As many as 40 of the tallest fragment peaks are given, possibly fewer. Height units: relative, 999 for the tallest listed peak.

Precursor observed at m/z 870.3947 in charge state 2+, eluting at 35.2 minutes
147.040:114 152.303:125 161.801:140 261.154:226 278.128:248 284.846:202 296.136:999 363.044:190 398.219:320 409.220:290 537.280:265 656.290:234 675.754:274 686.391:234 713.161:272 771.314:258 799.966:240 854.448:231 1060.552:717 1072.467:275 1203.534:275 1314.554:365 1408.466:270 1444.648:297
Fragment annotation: y2+ 261.15, y3+ 398.22, y5+ 656.29, y6+ 771.31, y9+ 1072.47, y10+ 1203.53, y12+ 1444.65, b3+ 296.14, b4+ 409.22, b5+ 537.28, y11-NH3+ 1314.55, b3-H2O+ 278.13
Sequence: SAHLQMMAVDEEHNK
Est. probability: 0.99
Lower-ranked matches: nothing close
PTMs: none
Precursor mass error: -1.1 ppm
Matched intensity: 57%
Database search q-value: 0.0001
Protein match: Protein translocase subunit SecD (secD, O26074)
Measured neutral mass: 1738.775 Da
Residues the ladder does not order: S1-H3, M7-V9, N14-K15

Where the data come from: Sample details: organism: Helicobacter pylori. The sample was digested using trypsin.